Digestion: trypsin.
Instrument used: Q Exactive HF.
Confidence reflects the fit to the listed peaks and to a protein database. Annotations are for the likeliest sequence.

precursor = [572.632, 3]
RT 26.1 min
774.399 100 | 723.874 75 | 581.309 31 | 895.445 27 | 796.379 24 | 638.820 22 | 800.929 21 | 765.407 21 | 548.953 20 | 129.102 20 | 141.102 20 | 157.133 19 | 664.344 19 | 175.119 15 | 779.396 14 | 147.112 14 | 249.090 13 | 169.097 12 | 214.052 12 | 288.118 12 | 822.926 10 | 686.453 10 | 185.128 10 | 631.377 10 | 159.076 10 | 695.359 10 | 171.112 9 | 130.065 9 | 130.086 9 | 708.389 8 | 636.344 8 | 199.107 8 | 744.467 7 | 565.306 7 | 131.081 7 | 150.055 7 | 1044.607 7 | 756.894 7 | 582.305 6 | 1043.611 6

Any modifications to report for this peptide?
Modifications to report: none.

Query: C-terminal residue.
That is arginine (R).

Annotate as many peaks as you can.
175.119 y1, 664.344 y5, 581.309 y9²⁺, 638.820 y10²⁺, 695.359 y11²⁺, 723.874 y12²⁺, 774.399 y13²⁺, 822.926 y14²⁺, 548.953 y14³⁺, 169.097 b2, 141.102 a2, 131.081 int. TG-CO, 159.076 int. TG, 171.112 int. GL, 199.107 int. PT

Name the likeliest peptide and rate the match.
* APTGLDQNRVPYTQR	99%